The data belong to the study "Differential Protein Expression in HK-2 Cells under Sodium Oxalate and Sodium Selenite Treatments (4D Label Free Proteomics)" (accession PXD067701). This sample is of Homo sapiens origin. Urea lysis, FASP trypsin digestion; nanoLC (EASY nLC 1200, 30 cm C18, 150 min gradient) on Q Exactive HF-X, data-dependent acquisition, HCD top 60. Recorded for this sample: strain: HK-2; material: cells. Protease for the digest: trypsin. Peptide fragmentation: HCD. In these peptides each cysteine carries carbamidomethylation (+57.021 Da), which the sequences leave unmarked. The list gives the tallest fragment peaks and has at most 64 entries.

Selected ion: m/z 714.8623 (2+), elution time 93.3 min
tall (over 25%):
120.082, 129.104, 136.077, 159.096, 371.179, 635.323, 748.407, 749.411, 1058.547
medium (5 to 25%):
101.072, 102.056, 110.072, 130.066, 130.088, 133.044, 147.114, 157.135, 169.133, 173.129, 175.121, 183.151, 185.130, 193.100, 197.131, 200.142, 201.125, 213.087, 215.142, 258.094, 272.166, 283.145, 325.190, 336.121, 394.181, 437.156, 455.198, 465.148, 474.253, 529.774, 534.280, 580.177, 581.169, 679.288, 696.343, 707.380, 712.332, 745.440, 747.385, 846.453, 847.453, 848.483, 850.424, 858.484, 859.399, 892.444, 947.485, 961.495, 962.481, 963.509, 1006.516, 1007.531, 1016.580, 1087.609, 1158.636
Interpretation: CPIPDVLCELGR (high)
Modifications: only the fixed ones | Calculated monoisotopic mass: 1427.6901 Da | Cleavages seen: 6 of 11 | Source protein: Peroxisomal bifunctional enzyme (EHHADH, Q08426) | Protein's organism: Homo sapiens
Assigned peaks: 102.056 E immonium, 133.044 a1+, 175.121 y1+, 258.094 b2+, 371.179 b3+, 529.774 y9++, 747.385 y6+, 846.453 y7+, 961.495 y8+, 1058.547 y9+